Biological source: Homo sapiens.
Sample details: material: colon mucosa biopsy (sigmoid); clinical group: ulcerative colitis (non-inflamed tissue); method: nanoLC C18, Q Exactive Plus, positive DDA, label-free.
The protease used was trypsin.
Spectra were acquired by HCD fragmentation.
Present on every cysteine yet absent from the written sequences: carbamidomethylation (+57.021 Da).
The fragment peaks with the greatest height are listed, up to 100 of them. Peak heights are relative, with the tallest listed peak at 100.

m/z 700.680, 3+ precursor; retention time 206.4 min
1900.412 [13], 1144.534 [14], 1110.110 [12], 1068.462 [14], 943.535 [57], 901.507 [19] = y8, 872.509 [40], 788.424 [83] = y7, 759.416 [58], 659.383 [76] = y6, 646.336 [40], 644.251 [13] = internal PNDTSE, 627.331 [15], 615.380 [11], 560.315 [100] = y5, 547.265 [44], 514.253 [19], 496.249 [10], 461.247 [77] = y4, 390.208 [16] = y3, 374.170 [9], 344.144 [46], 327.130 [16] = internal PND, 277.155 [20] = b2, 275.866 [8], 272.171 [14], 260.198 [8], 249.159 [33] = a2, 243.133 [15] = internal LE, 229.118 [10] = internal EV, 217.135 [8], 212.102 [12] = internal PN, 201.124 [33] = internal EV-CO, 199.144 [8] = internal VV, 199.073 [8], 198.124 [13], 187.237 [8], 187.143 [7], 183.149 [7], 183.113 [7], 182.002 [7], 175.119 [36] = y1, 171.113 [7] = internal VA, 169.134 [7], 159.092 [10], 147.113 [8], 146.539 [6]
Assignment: IYFPNDTSEMLEVVANTR selected as M+1, probability 85%
Formula: C92H143N23O31S
Theoretical neutral mass: 2098.0041 Da
Bonds covered: 8 of 17
Source protein: Unconventional myosin-VIIb (MYO7B, Q6PIF6)
Protein positions: 1803-1820
Species: Homo sapiens
Measured neutral mass: 2099.018 Da (M+1 peak)
Order taken from the database: I1-Y2, F3-M10, N16-T17